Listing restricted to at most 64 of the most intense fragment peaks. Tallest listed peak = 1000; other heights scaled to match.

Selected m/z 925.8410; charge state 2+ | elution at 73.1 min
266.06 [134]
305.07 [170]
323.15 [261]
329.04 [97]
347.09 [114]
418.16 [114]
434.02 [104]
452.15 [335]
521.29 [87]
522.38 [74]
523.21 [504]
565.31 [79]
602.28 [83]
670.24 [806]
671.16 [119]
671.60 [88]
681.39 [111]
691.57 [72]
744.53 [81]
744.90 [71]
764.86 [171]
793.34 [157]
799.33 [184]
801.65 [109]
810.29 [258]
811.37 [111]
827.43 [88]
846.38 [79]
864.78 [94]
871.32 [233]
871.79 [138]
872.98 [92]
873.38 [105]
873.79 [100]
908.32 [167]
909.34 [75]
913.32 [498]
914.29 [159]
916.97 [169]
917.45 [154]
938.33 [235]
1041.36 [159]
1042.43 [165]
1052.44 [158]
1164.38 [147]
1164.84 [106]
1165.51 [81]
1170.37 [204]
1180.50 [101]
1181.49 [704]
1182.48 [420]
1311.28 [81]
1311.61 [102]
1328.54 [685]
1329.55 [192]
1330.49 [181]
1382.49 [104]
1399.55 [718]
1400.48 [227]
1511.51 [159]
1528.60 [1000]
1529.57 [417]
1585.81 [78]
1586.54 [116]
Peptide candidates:
- LYDEC(cam)EQNEFAEGC(cam)S	confident
Precursor error: -5.2 ppm | Share of listed intensity explained: 74% | Backbone bonds with an ion: 10 of 14 | Protein: Uncharacterized protein (AB1Y20_016148, A0AB34K2S2) | Taxon: Prymnesium parvum | Neutral mass: 1849.667 Da
Assigned peaks: 266.06: y2 | 305.07: y3-H2O | 323.15: y3 | 452.15: y4 | 521.29: b4 | 523.21: y5 | 670.24: y6 | 671.16: y6 M+1 | 681.39: b5 | 799.33: y7 | 810.29: b6 | 811.37: b6 M+1 | 913.32: y8 | 914.29: y8 M+1 | 916.97: prec-H2O++ | 938.33: b7 | 1041.36: y9 | 1052.44: b8 | 1164.38: b9-NH3 | 1170.37: y10 | 1181.49: b9 | 1182.48: b9 M+1 | 1328.54: b10 | 1329.55: b10 M+1 | 1330.49: y11 | 1382.49: b11-NH3 | 1399.55: b11 | 1400.48: b11 M+1 | 1511.51: b12-NH3 | 1528.60: b12 | 1529.57: b12 M+1 | 1585.81: b13

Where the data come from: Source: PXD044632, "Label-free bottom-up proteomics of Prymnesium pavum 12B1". Source organism: Prymnesium parvum. The sample: strain: 12B1; material: lyophilized cell pellet; extract: tryptic peptides (urea/SDS lysate). Protease used: trypsin. Spectra were recorded on Orbitrap Fusion using CID fragmentation. Fragment tolerance: 0.5 m/z.